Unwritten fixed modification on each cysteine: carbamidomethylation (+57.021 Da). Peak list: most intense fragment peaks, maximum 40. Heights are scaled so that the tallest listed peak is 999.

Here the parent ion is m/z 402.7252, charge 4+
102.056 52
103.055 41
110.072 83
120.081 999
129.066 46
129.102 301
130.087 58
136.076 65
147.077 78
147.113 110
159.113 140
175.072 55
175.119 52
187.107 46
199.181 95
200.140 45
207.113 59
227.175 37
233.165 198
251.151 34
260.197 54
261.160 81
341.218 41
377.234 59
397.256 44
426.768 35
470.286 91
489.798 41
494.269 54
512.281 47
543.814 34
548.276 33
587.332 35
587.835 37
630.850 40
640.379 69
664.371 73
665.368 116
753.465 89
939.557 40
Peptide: FLSSSFSVLKDHIK (confidence 99%)
Error: -0.1 ppm
Species: Homo sapiens
Precursor neutral mass: 1606.872 Da
Order not fixed by the main ion series: F1-L2
What each peak is:
110.072 → immonium H
120.081 → immonium F
129.102 → y(1)-H2O
130.087 → y(1)-NH3
147.077 → SS-CO internal
147.113 → y(1)
159.113 → SV-CO internal
175.072 → SS internal
187.107 → SV internal
233.165 → a(2)
251.151 → HI internal
260.197 → y(2)
261.160 → b(2)
377.234 → y(6)++
397.256 → y(3)
426.768 → y(7)++
470.286 → y(8)++
494.269 → y(4)-H2O
512.281 → y(4)
543.814 → y(9)++
587.332 → y(10)++
587.835 → y(10)++ isotope
630.850 → y(11)++
640.379 → y(5)
665.368 → y(12)-H2O++
753.465 → y(6)
939.557 → y(8)

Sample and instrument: Sample: Homo sapiens. Sample details: strain: HEK293T; medium: DMEM with 10% fetal calf serum and 2 mM glutamine; method: Q Exactive, HCD, label-free. Proteolytic enzyme: trypsin. The method of fragmentation was HCD.